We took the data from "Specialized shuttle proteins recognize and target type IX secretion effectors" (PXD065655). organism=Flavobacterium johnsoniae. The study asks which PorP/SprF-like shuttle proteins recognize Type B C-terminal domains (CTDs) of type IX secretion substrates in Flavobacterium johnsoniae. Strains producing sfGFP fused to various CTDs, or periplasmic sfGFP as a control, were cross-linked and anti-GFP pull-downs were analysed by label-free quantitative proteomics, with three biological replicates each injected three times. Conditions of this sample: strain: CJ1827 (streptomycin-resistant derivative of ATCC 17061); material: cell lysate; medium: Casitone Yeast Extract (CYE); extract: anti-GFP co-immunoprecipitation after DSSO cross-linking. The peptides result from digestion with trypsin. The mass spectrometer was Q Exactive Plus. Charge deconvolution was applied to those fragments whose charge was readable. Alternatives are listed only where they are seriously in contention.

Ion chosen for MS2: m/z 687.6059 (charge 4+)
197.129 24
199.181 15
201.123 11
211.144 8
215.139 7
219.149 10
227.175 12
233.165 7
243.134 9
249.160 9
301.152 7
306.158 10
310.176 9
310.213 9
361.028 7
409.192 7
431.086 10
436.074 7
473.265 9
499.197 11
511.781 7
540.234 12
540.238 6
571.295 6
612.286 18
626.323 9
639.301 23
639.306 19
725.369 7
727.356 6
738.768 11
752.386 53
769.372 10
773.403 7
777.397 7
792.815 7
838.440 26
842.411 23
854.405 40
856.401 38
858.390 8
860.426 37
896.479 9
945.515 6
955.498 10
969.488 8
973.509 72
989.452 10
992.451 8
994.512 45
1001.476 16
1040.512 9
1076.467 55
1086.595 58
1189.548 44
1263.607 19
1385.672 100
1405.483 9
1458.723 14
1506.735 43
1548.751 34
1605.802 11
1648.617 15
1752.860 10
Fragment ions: 858.390 = y7+, 1076.467 = y9+, 1189.548 = y10+, 1385.672 = y12+, 1548.751 = y13+, 626.323 = b6+, 773.403 = b7+, 860.426 = b8+, 973.509 = b9+, 1086.595 = b10+, 945.515 = b17++, 842.411 = b8-H2O+, 955.498 = b9-H2O+, 310.213 = int(PVI)
Match: VSARPDFSLLIYPVISMENETTHK, 90%
Modifications: none; Backbone bonds with an ion: 10 of 23; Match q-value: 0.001; Protein match: Acetyl esterase/lipase (SAMN05444388_10722, A0A1M5QG71); Position in protein: 187-210; Protein's organism: Flavobacterium johnsoniae; Residues whose order the peaks leave open: V1-D6, P13-V14, S16-M17, E18-K24